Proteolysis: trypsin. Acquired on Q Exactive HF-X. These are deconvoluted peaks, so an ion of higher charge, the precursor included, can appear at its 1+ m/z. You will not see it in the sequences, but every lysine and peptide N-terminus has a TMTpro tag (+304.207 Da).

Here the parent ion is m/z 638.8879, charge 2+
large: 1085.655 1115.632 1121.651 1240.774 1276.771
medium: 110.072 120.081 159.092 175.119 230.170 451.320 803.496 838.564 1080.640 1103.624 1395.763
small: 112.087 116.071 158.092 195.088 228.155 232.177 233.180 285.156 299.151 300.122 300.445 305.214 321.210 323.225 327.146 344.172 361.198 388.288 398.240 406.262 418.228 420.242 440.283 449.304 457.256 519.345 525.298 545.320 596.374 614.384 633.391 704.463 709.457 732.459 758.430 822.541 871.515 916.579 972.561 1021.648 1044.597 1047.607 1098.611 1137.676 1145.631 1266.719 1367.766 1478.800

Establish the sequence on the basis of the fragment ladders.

The precursor ion at m/z 638.8879 carries charge 2+, so its neutral mass is 1275.761 Da.

Take water plus a proton (19.018) as the start and read the y series from the C-terminus:
y1 175.119: +156.101 = R
y2 361.198: +186.079 = W
y4 545.320: +184.122 = tentatively A + L/I, order unknown
y 758.430: +213.110 = tentatively G + R, or N + V, order unknown
y 871.515: +113.085 = L/I
Beyond the last y ion, up to the whole peptide (MH+): 405.25 = T with the terminal +304.21

b ions read from the N-terminal end; the starting point is a proton (1.007):
b1 406.262: +405.255 = T with the terminal +304.21
b2 519.345: +113.083 = L/I
b 633.391: +114.046 = possibly N, or G + G
b 732.459: +99.068 = V
b 803.496: +71.037 = A
b 916.579: +113.083 = L/I
From the end of the b ladder to the whole peptide (MH+, less water): 342.18 = tentatively R + W, order unknown

Reading, N- to C-terminus: TL<114.046>VALWR (unresolved stretches are given as masses). L = Leu or Ile.

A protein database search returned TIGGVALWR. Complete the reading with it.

114.046 Da is GG, whose residues add up to 114.043.
Total: 1275.762 Da calculated, 1275.761 Da from the precursor.

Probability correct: 0.99
Labelled peaks:
1276.771,prec
175.119,y1
803.496,b6
159.092,W immonium
732.459,b5
305.214,cleaved tag
344.172,y2-NH3
633.391,b4
406.262,b1
871.515,y8
916.579,b7
758.430,y7
158.092,y1-NH3
361.198,y2
457.256,y3-NH3
112.087,R-NH3 immonium
519.345,b2
704.463,a5
545.320,y4